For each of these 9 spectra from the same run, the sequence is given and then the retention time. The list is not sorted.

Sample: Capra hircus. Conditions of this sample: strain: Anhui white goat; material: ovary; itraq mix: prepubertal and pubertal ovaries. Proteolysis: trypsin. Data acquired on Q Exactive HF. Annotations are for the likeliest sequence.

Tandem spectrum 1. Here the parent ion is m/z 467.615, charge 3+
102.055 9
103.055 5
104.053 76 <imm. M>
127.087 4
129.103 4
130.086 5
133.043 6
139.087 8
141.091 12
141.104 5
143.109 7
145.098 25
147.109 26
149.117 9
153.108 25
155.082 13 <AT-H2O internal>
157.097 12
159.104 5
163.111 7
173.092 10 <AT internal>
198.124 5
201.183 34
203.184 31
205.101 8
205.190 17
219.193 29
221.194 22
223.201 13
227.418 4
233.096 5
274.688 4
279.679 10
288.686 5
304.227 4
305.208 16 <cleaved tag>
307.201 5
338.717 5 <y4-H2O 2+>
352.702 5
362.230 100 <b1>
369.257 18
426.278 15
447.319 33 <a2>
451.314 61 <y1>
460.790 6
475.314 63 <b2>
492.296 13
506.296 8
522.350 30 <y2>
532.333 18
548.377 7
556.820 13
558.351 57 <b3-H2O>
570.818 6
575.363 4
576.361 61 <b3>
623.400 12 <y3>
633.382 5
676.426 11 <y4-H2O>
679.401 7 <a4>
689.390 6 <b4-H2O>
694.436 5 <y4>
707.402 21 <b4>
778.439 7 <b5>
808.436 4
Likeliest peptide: (+304.21)-GITMATAK(+304.21) - 99%
tR = 31.7 min

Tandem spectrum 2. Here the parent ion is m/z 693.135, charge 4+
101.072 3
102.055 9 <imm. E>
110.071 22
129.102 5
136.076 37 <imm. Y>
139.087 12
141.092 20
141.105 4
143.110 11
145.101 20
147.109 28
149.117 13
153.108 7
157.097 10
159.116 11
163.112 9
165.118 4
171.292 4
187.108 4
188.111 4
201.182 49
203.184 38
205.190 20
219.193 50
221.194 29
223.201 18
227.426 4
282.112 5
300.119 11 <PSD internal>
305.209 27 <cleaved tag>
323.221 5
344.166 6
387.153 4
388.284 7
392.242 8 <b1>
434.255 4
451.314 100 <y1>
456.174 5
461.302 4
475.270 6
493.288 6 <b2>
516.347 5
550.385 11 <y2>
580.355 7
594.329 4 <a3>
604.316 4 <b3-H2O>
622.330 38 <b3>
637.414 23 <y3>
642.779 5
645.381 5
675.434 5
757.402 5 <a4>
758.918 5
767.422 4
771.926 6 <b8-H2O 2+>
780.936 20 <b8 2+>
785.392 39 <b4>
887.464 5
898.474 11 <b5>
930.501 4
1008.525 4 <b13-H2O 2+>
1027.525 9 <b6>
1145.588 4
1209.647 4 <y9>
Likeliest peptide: (+304.21)-STEYIETK(+304.21)PSDSSVSVK(+304.21) - 99%
tR = 33.6 min

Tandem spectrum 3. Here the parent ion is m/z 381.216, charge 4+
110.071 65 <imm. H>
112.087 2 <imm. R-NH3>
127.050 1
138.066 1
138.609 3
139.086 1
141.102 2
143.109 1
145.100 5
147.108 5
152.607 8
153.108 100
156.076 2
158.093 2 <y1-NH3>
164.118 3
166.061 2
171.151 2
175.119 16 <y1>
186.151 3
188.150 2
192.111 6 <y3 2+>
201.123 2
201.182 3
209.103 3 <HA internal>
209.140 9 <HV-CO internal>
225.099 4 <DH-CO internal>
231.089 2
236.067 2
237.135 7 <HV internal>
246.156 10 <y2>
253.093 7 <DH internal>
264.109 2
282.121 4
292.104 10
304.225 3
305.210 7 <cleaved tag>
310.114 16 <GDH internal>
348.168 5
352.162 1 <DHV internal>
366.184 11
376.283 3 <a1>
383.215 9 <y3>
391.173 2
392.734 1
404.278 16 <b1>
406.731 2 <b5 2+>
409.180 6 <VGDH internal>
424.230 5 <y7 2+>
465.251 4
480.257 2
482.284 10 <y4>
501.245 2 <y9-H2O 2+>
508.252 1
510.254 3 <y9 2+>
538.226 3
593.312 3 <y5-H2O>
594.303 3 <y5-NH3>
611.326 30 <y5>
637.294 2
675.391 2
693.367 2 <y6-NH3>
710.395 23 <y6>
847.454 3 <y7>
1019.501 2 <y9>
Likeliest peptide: (+304.21)-VVGDHVEVHAR - 99%
tR = 23.5 min

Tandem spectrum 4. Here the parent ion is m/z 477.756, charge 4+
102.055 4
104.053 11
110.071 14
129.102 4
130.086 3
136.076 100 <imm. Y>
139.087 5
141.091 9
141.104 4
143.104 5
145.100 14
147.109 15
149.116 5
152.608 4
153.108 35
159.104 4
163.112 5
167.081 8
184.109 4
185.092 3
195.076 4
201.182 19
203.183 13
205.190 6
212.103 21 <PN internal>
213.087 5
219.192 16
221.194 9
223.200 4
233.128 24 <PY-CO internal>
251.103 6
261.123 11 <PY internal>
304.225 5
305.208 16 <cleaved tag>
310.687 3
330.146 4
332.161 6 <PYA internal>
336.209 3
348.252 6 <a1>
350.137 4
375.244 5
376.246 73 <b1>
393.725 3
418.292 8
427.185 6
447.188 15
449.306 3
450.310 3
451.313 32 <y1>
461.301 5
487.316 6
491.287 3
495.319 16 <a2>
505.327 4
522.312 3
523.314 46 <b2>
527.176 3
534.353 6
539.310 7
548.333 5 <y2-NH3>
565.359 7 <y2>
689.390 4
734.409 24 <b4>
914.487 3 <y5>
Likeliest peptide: (+304.21)-AFPNPYADYNK(+304.21) - 99%
tR = 40.1 min

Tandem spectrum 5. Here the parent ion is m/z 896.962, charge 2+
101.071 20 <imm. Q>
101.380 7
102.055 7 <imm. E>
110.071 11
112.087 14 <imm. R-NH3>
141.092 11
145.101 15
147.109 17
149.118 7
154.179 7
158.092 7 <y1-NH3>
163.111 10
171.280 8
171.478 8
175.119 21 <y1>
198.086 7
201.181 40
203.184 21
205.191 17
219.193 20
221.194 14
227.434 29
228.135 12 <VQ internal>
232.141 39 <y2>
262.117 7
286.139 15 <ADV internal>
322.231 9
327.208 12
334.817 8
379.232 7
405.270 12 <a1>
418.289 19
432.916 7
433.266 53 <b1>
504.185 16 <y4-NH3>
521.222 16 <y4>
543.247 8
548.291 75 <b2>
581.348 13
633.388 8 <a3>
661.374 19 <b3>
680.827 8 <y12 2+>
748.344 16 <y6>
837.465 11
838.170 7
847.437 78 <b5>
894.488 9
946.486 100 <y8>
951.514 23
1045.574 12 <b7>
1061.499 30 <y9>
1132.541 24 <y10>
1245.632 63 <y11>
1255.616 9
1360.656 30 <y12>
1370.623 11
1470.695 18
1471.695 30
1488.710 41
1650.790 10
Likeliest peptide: (+304.21)-QDLADVVQVC(+57.02)EGR - 99%
tR = 41.4 min

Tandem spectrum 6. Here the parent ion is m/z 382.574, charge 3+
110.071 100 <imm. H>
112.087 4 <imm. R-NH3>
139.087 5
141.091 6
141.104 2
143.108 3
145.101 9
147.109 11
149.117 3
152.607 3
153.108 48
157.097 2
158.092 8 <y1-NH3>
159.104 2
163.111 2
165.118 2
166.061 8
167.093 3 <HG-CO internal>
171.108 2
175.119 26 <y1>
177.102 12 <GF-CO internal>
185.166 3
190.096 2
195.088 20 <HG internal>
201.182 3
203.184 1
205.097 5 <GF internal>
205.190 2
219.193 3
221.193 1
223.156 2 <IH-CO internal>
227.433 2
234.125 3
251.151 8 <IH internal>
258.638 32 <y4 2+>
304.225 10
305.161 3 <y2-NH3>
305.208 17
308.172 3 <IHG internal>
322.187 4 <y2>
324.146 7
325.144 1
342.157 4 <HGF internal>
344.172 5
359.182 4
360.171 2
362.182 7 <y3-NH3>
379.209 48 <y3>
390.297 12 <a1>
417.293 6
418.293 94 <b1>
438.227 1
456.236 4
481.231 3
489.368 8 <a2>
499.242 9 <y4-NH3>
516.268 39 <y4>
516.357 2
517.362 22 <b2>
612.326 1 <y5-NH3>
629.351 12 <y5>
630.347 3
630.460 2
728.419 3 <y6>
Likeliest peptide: (+304.21)-LVIHGFR - 99%
tR = 36.6 min

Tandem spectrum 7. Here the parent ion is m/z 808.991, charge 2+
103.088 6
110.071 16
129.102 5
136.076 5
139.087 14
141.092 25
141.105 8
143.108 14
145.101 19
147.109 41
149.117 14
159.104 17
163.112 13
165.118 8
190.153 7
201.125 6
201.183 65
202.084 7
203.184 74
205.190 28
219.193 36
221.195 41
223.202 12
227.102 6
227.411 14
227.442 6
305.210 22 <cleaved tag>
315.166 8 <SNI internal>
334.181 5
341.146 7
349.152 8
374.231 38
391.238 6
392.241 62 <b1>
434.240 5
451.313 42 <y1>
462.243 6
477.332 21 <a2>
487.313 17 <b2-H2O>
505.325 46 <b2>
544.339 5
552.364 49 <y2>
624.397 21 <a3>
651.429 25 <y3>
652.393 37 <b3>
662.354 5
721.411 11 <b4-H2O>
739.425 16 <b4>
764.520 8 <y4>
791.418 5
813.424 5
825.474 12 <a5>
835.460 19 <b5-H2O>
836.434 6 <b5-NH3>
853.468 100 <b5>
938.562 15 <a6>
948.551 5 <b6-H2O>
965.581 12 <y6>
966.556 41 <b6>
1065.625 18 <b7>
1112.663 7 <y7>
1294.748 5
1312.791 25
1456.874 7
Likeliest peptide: (+304.21)-SLFSNIVTK(+304.21) - 99%
tR = 46.6 min

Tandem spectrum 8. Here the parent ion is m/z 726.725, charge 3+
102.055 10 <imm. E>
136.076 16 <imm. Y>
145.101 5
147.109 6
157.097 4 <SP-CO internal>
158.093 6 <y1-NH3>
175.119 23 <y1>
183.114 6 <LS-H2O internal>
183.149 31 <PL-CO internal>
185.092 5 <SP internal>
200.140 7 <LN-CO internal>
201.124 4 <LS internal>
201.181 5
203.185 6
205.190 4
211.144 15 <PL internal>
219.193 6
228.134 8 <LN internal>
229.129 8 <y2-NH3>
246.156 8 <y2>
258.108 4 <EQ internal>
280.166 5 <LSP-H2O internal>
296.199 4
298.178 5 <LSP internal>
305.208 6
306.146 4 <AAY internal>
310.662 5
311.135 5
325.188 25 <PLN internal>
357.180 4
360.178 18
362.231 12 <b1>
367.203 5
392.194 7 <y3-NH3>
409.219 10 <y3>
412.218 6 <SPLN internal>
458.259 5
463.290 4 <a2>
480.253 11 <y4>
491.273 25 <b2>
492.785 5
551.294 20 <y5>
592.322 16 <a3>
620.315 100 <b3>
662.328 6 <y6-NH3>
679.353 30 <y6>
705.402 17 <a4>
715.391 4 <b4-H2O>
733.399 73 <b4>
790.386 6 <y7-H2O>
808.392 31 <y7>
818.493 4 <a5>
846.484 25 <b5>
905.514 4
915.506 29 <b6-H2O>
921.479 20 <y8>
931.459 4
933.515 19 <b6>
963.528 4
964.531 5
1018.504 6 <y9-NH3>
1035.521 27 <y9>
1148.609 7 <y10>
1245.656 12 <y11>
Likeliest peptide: (+304.21)-GEELLSPLNLEQAAYAR - 99%
tR = 54.3 min

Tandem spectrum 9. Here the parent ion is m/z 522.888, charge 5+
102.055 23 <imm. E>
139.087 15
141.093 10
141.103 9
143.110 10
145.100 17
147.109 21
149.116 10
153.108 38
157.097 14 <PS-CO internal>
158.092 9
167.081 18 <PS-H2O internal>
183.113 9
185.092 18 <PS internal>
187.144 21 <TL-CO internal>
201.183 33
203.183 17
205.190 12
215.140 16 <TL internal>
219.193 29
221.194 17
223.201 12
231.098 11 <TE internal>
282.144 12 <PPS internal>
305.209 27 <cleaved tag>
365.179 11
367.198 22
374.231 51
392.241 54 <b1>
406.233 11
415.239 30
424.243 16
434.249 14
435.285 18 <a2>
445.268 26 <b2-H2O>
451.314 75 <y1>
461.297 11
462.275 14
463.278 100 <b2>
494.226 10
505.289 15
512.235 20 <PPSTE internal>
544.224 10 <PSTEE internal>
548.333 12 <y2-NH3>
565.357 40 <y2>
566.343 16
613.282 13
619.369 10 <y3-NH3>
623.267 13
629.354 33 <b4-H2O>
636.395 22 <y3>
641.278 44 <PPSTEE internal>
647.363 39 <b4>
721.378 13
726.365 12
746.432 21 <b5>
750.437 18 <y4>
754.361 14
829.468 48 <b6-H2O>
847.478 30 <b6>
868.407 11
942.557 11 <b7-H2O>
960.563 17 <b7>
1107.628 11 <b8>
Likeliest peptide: (+304.21)-SAPSVTLFPPSTEELNANK(+304.21) - 99%
tR = 48.1 min